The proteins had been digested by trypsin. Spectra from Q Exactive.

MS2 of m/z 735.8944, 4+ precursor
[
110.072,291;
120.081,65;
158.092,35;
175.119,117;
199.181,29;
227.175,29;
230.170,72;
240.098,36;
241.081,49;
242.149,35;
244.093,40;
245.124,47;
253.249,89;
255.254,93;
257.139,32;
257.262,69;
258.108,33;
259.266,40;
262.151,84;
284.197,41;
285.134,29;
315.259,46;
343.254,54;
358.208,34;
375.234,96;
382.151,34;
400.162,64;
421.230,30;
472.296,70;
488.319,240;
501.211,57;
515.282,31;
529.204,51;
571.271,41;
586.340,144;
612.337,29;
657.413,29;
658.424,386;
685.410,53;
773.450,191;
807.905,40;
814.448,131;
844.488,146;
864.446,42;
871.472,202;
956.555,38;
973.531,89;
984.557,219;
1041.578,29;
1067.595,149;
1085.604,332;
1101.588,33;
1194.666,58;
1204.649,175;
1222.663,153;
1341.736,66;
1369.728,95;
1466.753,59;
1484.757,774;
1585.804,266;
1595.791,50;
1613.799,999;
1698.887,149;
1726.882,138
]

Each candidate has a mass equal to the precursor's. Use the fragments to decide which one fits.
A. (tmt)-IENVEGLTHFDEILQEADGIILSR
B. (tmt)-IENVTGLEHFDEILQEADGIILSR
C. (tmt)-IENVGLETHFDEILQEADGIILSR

Candidate A. Tally of matched b and y ions: 22 for A, 20 for B and 20 for C.

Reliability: 0.99
Fragment ions: imm. H at 110.072 | imm. F at 120.081 | y(1)-NH3 at 158.092 | y(1) at 175.119 | IL-CO internal at 199.181 | IL internal at 227.175 | tag ion at 230.170 | QE-H2O internal at 240.098 | LQ internal at 242.149 | EN internal at 244.093 | y(2)-NH3 at 245.124 | HF-CO internal at 257.139 | QE internal at 258.108 | y(2) at 262.151 | GII internal at 284.197 | HF internal at 285.134 | a(1) at 315.259 | b(1) at 343.254 | y(3)-NH3 at 358.208 | y(3) at 375.234 | HFD internal at 400.162 | b(2) at 472.296 | y(4) at 488.319 | THFD internal at 501.211 | HFDE internal at 529.204 | b(3) at 586.340 | a(4) at 657.413 | y(6) at 658.424 | b(4) at 685.410 | y(7) at 773.450 | b(5) at 814.448 | y(8) at 844.488 | b(6) at 871.472 | a(7) at 956.555 | y(9) at 973.531 | b(7) at 984.557 | b(8)-H2O at 1067.595 | b(8) at 1085.604 | y(10) at 1101.588 | a(9) at 1194.666 | b(9)-H2O at 1204.649 | b(9) at 1222.663 | a(10) at 1341.736 | b(10) at 1369.728 | b(11)-H2O at 1466.753 | b(11) at 1484.757 | a(12) at 1585.804 | b(12)-H2O at 1595.791 | b(12) at 1613.799 | a(13) at 1698.887 | b(13) at 1726.882